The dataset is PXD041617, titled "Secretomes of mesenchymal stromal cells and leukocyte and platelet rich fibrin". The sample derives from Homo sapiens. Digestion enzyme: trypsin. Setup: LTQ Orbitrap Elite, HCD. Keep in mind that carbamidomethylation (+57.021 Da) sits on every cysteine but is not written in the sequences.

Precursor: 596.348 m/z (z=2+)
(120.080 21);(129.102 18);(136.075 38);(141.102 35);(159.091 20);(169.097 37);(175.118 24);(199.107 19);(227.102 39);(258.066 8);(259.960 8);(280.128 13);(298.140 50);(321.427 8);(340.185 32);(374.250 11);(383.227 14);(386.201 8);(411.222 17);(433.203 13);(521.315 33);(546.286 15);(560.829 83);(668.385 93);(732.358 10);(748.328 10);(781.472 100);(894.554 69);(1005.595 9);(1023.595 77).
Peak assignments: y1 +R 175.118, y3 +AK 374.250, y4 +F 521.315, y5 +F 668.385, y6 +L 781.472, y7 +L 894.554, y8 +E 1023.595, y9++ +P 560.829, b2 +AP 169.097, b3 +E 298.140, b4 +L 411.222, b3-H2O 280.128, a2 141.102, a4 383.227, int. PE-CO 199.107, int. PE 227.102, int. PEL 340.185, Imm-F 120.080
Interpretation: APELLFFAKR, probability 99%
PTMs: none; Molecular formula: C58H90N14O13; Calculated monoisotopic mass: 1190.6812 Da; Protein match: Albumin (ALB, P02768); Taxon: Homo sapiens; Neutral mass: 1190.681 Da; Specificity: one end was not made by the enzyme